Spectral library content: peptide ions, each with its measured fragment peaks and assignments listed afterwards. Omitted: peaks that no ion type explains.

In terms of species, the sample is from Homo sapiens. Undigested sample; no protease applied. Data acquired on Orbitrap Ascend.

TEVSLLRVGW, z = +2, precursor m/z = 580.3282
159.09 168 "imm(W)"
187.11 153 "internal VS"
203.10 3794 "a2"
205.10 412 "y1"
229.12 177 "internal EV"
231.10 4460 "b2"
262.12 518 "y2"
312.16 246 "b3-H2O"
361.19 194 "y3"
372.23 149 "y6^2"
399.19 259 "b4-H2O"
465.28 292 "y8^2"
512.27 309 "b5-H2O"
517.29 1102 "y4"
630.37 3264 "y5"
743.46 2563 "y6"
799.46 779 "b7"
830.49 10000 "y7"
898.54 502 "b8"
911.55 232 "y8-H2O"
929.56 9893 "y8"
955.56 790 "b9"
P(correct): 99%

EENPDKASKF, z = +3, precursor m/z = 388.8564
120.08 8894 "imm(F)"
166.09 2163 "y1"
231.10 2106 "a2"
241.08 2806 "b2-H2O"
381.21 1996 "y3"
452.25 2573 "y4"
580.35 2573 "y5"
695.37 1865 "y6"
792.43 10000 "y7"
P(correct): 99%

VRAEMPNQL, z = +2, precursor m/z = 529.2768
132.10 186 "y1"
212.10 1195 "internal PN"
239.15 290 "b2-NH3"
242.15 904 "y2-H2O"
243.13 545 "y2-NH3"
256.18 110 "b2"
260.16 363 "y2"
340.16 722 "internal PNQ"
428.26 169 "a4"
455.22 179 "b8-NH3^2"
456.26 2301 "b4"
471.26 638 "y4"
472.18 111 "internal EMPN"
520.27 131 "precursor-H2O^2"
559.30 1017 "a5"
569.29 349 "b5-H2O"
587.30 10000 "b5"
684.35 699 "b6"
770.40 611 "a7"
781.36 296 "b7-NH3"
798.39 5103 "b7"
898.45 227 "a8"
909.43 222 "b8-NH3"
926.45 3179 "b8"
P(correct): 99%